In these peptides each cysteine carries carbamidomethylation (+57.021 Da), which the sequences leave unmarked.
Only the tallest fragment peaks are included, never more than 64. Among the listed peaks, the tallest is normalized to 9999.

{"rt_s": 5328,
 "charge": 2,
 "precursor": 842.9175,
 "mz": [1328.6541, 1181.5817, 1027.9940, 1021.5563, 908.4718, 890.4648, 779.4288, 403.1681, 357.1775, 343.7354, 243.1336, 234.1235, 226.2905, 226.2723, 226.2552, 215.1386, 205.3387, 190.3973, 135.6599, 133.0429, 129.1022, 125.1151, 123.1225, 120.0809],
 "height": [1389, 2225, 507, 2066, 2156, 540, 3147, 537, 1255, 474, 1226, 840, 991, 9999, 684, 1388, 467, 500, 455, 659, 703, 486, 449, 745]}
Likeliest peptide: LENFCIEPTSFTVK
Assignment confidence: 90%
Other contenders: n/a
Modifications: only the fixed ones | Chemical formula: C76H117N17O24S | Theoretical neutral mass: 1683.8178 Da | Intensity explained: 52% | Backbone bonds with an ion: 6 of 13 | Residues whose order the peaks leave open: L1-E2, P8-K14
What each peak is:
- imm(F), 120.08
- y1-H2O, 129.10
- imm(C(cam)), 133.04
- a2, 215.14
- b2, 243.13
- b3, 357.18
- y7, 779.43
- y8-H2O, 890.46
- y8, 908.47
- y9, 1021.56
- y10, 1181.58
- y11, 1328.65

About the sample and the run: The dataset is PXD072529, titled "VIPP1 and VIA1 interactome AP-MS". The study's record names Synechocystis sp. PCC 6803 and Chlamydomonas reinhardtii. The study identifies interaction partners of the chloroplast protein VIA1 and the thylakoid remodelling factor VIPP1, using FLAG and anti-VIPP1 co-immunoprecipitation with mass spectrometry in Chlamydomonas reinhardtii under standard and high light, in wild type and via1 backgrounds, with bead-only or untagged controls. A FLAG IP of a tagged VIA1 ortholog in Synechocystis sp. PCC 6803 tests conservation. Sample conditions: extract: co-immunoprecipitation eluate, in-gel trypsin digest. The peptides result from digestion with trypsin. Fragmentation was carried out by HCD.